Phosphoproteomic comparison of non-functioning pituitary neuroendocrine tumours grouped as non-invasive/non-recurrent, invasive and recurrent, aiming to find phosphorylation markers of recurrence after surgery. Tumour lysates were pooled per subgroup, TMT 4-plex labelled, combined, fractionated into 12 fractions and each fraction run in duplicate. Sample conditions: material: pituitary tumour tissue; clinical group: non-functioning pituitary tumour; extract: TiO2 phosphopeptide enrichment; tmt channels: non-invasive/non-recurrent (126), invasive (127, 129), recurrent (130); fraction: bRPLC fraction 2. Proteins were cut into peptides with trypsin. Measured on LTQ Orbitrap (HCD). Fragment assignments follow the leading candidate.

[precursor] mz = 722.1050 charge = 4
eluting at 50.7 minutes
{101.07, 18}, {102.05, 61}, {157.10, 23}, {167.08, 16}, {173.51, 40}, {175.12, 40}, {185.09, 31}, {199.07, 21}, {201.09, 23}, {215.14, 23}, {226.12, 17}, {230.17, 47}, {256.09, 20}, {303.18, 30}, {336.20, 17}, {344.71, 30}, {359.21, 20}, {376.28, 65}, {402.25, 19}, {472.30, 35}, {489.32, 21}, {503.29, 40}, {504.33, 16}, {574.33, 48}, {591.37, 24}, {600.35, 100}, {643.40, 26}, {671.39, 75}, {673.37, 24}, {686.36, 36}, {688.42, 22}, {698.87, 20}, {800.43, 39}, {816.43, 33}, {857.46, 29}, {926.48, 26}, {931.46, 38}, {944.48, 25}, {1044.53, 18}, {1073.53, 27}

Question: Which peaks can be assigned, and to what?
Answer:
m/z 175.12: y1 +R
m/z 303.18: y2 +Q
m/z 402.25: y3 +V
m/z 503.29: y4 +T
m/z 574.33: y5 +A
m/z 816.43: y7 +NQ
m/z 931.46: y8 +D
m/z 1044.53: y9 +L
m/z 359.21: b1 +[+229.1629]-E
m/z 472.30: b2 +L
m/z 600.35: b3 +Q
m/z 671.39: b4 +A
m/z 800.43: b5 +E
m/z 857.46: b6 +G
m/z 944.48: b7 +S
m/z 1073.53: b8 +E
m/z 926.48: b7-H2O
m/z 643.40: a4
m/z 157.10: int PS-CO
m/z 167.08: int PS-H2O
m/z 185.09: int PS
m/z 201.09: int AE
m/z 101.07: imm. Q
m/z 102.05: imm. E
m/z 230.17: whole tag

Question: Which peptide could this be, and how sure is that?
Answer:
- [+229.1629]-ELQAEGSEPSVNQDQLDNQATVQR, probability 99%

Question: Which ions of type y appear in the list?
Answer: y1, y2, y3, y4, y5, y7, y8 and y9.

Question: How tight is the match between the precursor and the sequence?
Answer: Against the calculated m/z of 722.1073, the error is -3.2 ppm.

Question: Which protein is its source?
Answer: Guanine nucleotide exchange factor DBS (MCF2L, O15068), residues 301 to 324.

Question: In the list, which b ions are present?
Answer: b1, b2, b3, b4, b5, b6, b7 and b8.